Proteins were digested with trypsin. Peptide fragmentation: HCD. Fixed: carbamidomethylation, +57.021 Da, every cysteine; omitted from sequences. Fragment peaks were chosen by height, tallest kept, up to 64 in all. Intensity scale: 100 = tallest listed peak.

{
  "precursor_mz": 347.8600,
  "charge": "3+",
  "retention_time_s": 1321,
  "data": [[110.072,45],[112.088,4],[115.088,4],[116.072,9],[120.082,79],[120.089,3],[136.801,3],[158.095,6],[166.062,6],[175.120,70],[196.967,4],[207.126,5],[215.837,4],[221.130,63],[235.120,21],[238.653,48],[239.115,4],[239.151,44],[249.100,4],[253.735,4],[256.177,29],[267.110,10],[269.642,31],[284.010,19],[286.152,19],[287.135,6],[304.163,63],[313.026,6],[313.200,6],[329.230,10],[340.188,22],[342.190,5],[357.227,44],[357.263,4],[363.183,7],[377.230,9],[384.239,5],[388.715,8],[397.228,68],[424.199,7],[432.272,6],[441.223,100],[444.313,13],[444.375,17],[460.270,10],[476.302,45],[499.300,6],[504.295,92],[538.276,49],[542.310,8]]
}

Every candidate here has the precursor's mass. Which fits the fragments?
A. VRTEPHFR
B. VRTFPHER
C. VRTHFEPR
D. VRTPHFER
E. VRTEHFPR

VRTFPHER, option B. The number of matched b and y ions is 3 for A, 8 for B, 3 for C, 4 for D and 3 for E.

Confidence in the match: 0.99
What each peak is:
110.072	imm(H)
112.088	imm(R-NH3)
120.082	imm(F)
158.095	y1-NH3
175.120	y1
207.126	int PH-CO
235.120	int PH
239.115	int HE-CO
239.151	b2-NH3
249.100	int HE-H2O
256.177	b2
267.110	int HE
269.642	y4(2+)
286.152	y2-H2O
287.135	y2-NH3
304.163	y2
329.230	a3
357.227	b3
424.199	y3-NH3
441.223	y3
476.302	a4
504.295	b4
538.276	y4